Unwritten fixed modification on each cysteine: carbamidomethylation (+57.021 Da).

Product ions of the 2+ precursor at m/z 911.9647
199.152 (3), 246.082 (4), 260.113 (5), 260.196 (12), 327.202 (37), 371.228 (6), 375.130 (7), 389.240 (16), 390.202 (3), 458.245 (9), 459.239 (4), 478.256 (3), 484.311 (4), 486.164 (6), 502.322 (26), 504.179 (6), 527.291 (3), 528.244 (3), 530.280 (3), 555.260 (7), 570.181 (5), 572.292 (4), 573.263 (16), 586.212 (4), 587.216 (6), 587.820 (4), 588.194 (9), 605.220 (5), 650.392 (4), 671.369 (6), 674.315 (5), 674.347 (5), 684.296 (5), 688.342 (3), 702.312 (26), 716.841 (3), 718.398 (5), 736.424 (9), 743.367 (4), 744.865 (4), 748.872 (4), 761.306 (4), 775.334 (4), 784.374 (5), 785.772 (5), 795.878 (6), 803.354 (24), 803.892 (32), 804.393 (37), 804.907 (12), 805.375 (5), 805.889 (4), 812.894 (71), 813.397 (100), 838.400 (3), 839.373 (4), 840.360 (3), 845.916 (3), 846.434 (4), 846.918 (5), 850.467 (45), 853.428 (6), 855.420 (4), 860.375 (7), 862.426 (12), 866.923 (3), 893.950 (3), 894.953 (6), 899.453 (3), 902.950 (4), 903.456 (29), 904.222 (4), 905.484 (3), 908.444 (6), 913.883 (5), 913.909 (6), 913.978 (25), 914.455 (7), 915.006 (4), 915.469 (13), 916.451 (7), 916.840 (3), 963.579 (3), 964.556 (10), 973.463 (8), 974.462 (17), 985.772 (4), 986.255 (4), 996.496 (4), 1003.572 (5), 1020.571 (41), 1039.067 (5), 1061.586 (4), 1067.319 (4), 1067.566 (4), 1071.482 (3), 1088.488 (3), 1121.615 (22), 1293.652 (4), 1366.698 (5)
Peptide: VVQMDETGINSFLEKL
Probability: 0.99
Modified residues: none; Theoretical neutral mass: 1821.9183 Da; Precursor error: -1.9 ppm; Intensity explained: 64%; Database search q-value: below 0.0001
Fragment assignments:
* 260.196 = y2 +KL
* 389.240 = y3 +E
* 502.322 = y4 +L
* 736.424 = y6 +SF
* 850.467 = y7 +N
* 1020.571 = y9 +GI
* 1121.615 = y10 +T
* 748.872 = y13++ +MDE
* 812.894 = y14++ +Q
* 862.426 = y15++ +V
* 327.202 = b3 +VVQ
* 458.245 = b4 +M
* 573.263 = b5 +D
* 702.312 = b6 +E
* 803.354 = b7 +T
* 860.375 = b8 +G
* 973.463 = b9 +I
* 371.228 = y3-H2O
* 484.311 = y4-H2O
* 674.347 = y12-H2O++
* 803.892 = y14-H2O++
* 804.393 = y14-NH3++
* 853.428 = y15-H2O++
* 555.260 = b5-H2O
* 684.296 = b6-H2O
* 674.315 = a6
* 902.950 = parent-H2O++
* 903.456 = parent-NH3++
* 375.130 = QMD internal
* 390.202 = FLE internal
* 813.397 = y14++ isotope

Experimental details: The sample was obtained from Flavobacterium sp. F52. Protein digestion was performed with trypsin. MS used: Orbitrap Fusion.